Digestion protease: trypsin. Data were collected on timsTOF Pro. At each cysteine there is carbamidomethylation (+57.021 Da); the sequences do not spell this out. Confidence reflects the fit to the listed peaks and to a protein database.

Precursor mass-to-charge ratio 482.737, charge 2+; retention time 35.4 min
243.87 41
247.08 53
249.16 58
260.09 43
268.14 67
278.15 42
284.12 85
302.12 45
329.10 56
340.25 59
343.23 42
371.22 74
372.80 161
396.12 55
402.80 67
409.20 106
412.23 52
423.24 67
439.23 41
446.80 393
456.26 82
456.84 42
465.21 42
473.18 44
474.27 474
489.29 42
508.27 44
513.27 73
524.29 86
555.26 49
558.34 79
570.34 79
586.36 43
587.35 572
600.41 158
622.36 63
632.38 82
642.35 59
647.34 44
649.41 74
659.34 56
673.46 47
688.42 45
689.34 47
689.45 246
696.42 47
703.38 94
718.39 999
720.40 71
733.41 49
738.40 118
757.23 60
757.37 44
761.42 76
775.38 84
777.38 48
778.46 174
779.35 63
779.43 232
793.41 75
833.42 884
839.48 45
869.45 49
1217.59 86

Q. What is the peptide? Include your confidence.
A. MDMLEIGR 98%

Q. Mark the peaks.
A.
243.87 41 ?
247.08 53 b2+
249.16 58 ?
260.09 43 ?
268.14 67 ?
278.15 42 ?
284.12 85 ?
302.12 45 ?
329.10 56 ?
340.25 59 ?
343.23 42 ?
371.22 74 ?
372.80 161 ?
396.12 55 ?
402.80 67 ?
409.20 106 ?
412.23 52 ?
423.24 67 ?
439.23 41 ?
446.80 393 ?
456.26 82 ?
456.84 42 ?
465.21 42 ?
473.18 44 ?
474.27 474 y4+
489.29 42 ?
508.27 44 ?
513.27 73 ?
524.29 86 ?
555.26 49 ?
558.34 79 ?
570.34 79 ?
586.36 43 ?
587.35 572 y5+
600.41 158 ?
622.36 63 ?
632.38 82 ?
642.35 59 ?
647.34 44 ?
649.41 74 ?
659.34 56 ?
673.46 47 ?
688.42 45 ?
689.34 47 ?
689.45 246 ?
696.42 47 ?
703.38 94 ?
718.39 999 y6+
720.40 71 ?
733.41 49 ?
738.40 118 ?
757.23 60 ?
757.37 44 ?
761.42 76 ?
775.38 84 ?
777.38 48 ?
778.46 174 ?
779.35 63 ?
779.43 232 ?
793.41 75 ?
833.42 884 y7+
839.48 45 ?
869.45 49 ?
1217.59 86 ?